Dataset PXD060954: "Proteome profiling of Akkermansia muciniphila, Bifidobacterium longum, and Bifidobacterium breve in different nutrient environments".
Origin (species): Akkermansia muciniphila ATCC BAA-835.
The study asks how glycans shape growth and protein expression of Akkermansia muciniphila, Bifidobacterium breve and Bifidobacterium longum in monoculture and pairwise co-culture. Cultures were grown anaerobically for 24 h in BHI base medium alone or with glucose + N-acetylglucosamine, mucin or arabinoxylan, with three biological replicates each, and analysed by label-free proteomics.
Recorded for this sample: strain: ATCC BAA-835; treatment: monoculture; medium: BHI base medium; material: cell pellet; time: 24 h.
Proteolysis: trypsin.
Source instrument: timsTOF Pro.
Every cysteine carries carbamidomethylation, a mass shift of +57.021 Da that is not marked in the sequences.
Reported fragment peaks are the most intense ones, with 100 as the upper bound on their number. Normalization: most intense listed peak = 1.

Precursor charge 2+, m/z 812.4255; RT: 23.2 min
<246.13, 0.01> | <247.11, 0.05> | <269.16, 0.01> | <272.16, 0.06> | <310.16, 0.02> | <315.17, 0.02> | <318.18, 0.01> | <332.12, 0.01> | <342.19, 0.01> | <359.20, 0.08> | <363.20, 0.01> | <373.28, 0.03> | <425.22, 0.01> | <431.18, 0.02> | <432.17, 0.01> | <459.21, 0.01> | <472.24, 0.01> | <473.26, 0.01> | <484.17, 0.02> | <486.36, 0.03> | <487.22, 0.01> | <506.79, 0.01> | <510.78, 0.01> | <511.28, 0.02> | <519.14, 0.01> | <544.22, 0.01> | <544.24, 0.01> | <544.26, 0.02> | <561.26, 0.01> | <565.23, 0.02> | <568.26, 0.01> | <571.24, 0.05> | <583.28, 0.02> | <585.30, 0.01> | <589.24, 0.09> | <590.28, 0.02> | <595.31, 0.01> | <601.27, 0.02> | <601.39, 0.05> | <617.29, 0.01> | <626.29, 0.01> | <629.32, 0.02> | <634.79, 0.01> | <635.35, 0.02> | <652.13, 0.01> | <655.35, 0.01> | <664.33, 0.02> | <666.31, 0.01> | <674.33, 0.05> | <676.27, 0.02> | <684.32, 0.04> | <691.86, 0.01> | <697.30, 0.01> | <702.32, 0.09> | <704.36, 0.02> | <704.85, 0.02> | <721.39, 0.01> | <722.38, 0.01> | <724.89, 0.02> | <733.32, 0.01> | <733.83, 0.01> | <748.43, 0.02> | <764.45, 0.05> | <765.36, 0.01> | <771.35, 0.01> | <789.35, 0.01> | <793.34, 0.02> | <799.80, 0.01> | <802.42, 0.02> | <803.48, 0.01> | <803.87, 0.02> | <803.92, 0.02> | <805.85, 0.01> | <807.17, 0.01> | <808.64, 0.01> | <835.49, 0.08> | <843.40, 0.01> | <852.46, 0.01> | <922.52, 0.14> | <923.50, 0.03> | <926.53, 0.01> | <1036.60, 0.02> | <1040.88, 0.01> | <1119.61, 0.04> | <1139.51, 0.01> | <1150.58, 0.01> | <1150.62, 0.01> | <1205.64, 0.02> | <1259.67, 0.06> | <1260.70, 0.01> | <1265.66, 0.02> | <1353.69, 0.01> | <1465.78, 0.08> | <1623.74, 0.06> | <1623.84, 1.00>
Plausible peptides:
* TGLSDDISAYDLILK: 0.99
Modifications: none
Monoisotopic mass: 1622.8403 Da
Precursor error: -2.4 ppm
Explained intensity: 62%
Cleavages seen: 10 of 14
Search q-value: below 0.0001
Ions assigned: 272.16 -> b3, 359.20 -> b4, 373.28 -> y3, 431.18 -> int(LSDD), 571.24 -> b6-H2O, 589.24 -> b6, 601.39 -> y5, 674.33 -> a7, 684.32 -> b7-H2O, 702.32 -> b7, 764.45 -> y6, 771.35 -> b8-H2O, 789.35 -> b8, 803.92 -> precursor-NH3^2+, 835.49 -> y7, 922.52 -> y8, 1150.62 -> y10, 1265.66 -> y11, 1465.78 -> y13, 1623.84 -> precursor